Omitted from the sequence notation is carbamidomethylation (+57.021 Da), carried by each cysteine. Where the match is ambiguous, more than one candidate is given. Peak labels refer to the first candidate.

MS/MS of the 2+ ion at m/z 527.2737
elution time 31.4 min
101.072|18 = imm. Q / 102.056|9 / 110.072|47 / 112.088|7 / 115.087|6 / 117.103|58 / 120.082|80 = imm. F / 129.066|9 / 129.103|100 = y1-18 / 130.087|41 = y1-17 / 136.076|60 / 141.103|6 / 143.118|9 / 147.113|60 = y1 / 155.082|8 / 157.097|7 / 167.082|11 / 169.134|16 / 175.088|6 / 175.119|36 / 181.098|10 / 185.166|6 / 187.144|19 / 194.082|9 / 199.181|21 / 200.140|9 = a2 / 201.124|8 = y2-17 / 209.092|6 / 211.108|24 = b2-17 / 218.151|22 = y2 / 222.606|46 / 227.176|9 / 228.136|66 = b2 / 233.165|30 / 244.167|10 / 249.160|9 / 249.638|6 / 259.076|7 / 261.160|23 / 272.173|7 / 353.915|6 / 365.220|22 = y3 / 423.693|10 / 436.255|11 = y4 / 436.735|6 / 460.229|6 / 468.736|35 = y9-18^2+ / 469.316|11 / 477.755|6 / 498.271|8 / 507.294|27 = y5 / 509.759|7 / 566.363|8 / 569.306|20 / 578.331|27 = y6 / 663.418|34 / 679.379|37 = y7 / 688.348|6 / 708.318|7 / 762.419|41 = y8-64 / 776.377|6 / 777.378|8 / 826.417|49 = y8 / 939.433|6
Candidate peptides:
  VQM[Oxidation]TAAAFAK	99%
Modified residues: oxidation on M3
Molecular formula: C46H76N12O14S
Monoisotopic mass: 1052.5325 Da
Matched intensity: 50%
Bond coverage: 8 of 9
Neutral mass: 1052.533 Da
Order not shown by the fragments: V1-Q2

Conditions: The analysed material came from Homo sapiens. Sample details: material: bladder tissue; method: LC-MS/MS, Q Exactive HF. Enzyme used for proteolysis: trypsin. Fragmentation method: HCD.